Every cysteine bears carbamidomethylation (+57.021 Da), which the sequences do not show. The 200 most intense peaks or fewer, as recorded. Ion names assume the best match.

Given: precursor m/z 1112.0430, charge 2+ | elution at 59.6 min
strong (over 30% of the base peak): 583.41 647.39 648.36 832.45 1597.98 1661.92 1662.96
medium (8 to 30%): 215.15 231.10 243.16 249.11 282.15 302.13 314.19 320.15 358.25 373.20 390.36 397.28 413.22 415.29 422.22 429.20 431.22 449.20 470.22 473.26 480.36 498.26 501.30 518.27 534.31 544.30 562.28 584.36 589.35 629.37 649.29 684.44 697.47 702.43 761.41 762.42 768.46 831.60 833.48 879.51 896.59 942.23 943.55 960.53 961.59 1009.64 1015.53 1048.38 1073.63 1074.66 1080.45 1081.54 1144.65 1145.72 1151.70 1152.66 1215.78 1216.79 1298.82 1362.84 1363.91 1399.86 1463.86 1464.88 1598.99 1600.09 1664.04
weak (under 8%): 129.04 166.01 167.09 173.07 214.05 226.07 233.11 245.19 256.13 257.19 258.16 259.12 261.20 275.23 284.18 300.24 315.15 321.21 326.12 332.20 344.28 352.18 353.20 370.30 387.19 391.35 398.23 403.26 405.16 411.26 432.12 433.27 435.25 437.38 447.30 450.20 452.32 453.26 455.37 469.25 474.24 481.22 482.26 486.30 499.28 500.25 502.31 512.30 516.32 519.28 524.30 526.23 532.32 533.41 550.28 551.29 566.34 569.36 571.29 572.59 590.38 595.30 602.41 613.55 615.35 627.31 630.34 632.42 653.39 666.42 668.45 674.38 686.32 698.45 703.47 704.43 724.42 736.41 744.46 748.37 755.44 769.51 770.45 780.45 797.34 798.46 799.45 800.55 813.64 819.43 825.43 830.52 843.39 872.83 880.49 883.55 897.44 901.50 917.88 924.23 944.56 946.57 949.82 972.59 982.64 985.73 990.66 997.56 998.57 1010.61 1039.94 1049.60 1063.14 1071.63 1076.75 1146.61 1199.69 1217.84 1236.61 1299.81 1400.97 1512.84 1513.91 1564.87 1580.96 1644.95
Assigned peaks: y2+ (275.23); y3+ (422.22); y4+ (550.28); y5+ (647.39); y6+ (761.41); y7+ (832.45); y8+ (960.53); y9+ (1073.63); y10+ (1144.65); y11+ (1215.78); y12+ (1362.84); y13+ (1463.86); y14+ (1564.87); y15+ (1661.92); y15++ (831.60); b2+ (243.16); b3+ (314.19); b4+ (415.29); b5+ (562.28); y2-NH3+ (258.16); y4-H2O+ (532.32); y5-H2O+ (629.37); b4-H2O+ (397.28); b5-H2O+ (544.30); b8-H2O+ (843.39); a2+ (215.15); a5+ (534.31); b4-H2O+ isotope (398.23); y5+ isotope (648.36); y6+ isotope (762.42); y8+ isotope (961.59); y9+ isotope (1074.66); y10+ isotope (1145.72); y11+ isotope (1216.79); y12+ isotope (1363.91); y13+ isotope (1464.88); y15+ isotope (1662.96)
Match: IEATM(+15.99)PTTFAALQANPQM(+15.99)QK
Match confidence: firm, 99%
Next best: n/a
Modifications: oxidation on M5 and oxidation on M18
Mass error: +0.1 ppm
Intensity explained: 36%
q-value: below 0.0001
Protein match: Dihydrolipoamide acetyltransferase component of pyruvate dehydrogenase complex (PDHE2, S8GMY7)
Residues: 530-549
Precursor neutral mass: 2222.071 Da
Stretches of unproven order: I1-E2, Q19-K20

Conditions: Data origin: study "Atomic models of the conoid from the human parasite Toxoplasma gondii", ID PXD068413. Biological source: Toxoplasma gondii. The proteins were cleaved with trypsin. The instrument was Orbitrap Eclipse. Fragment m/z values are accurate only to about 0.5.